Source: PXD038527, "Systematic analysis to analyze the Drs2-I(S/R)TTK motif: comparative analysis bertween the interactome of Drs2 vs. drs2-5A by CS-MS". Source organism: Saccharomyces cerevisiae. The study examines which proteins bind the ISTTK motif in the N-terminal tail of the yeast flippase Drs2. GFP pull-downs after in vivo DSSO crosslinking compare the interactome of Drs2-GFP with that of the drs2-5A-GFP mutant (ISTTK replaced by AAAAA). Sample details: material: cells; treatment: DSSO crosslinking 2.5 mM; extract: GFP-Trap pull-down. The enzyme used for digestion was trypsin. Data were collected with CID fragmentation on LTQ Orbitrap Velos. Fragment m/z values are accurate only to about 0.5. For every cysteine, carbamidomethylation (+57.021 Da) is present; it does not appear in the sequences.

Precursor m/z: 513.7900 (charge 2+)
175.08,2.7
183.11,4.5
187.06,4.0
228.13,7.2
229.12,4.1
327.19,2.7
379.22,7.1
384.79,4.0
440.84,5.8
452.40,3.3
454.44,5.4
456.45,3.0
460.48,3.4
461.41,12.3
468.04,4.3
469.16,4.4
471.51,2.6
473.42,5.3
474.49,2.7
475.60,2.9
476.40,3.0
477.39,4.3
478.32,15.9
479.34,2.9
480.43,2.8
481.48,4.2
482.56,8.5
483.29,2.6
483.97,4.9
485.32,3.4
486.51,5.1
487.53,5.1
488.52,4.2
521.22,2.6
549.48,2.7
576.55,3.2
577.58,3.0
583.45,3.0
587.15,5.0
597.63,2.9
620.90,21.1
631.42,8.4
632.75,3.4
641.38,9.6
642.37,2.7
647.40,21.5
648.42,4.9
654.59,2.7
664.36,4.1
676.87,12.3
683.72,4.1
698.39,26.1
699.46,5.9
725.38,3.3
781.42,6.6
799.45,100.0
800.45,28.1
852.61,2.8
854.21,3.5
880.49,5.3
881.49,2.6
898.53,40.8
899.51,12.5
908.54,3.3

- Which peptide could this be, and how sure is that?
  KVTGYVGFR
Probability: 99%
Competing matches: none

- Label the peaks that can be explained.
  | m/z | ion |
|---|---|
| 175.08 | y1 |
| 379.22 | y3 |
| 478.32 | y4 |
| 641.38 | y5 |
| 698.39 | y6 |
| 799.45 | y7 |
| 898.53 | y8 |
| 228.13 | b2 |
| 549.48 | b5 |
| 648.42 | b6 |
| 852.61 | b8 |
| 781.42 | y7-H2O |
| 880.49 | y8-H2O |
| 631.42 | b6-NH3 |
| 479.34 | y4 iso1 |
| 642.37 | y5 iso1 |
| 699.46 | y6 iso1 |
| 800.45 | y7 iso1 |
| 899.51 | y8 iso1 |

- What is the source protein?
  Ubiquitin carboxyl-terminal hydrolase 15 (UBP15, P50101), residues 200 to 208.